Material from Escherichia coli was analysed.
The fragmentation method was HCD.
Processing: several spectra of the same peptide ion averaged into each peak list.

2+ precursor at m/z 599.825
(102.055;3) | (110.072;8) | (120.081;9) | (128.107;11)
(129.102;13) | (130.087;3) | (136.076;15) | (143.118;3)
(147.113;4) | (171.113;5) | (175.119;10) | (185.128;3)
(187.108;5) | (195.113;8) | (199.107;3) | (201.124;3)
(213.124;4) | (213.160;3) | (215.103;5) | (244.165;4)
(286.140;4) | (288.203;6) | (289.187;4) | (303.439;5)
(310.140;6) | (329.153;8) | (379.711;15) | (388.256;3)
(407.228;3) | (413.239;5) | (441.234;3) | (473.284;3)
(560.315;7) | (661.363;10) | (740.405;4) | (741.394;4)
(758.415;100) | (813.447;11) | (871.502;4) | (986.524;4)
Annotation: 175.119 (y_1) | 288.203 (y_2) | 473.284 (y_4) | 560.315 (y_5) | 661.363 (y_6) | 758.415 (y_7) | 379.711 (y_7(2+)) | 871.502 (y_8) | 986.524 (y_9) | 213.124 (b_2) | 441.234 (b_4) | 740.405 (y_7-18) | 741.394 (y_7-17) | 195.113 (b_2-18) | 310.140 (b_3-18) | 128.107 (a_1) | 185.128 (a_2) | 413.239 (a_4) | 171.113 (internal PT-28) | 199.107 (internal PT) | 286.140 (internal GDL)
Possible peptides:
- (+42.01)-LGDLPTSGQIR - 0.99
Modified residues: acetylation on the N-terminus
Explained intensity: 67%
Cleavages seen: 8 of 10
Protein: DNA-directed RNA polymerase subunit beta (rpoB, P0A8V2)
Protein's organism: Escherichia coli
Order taken from the database: L1-G2, G8-Q9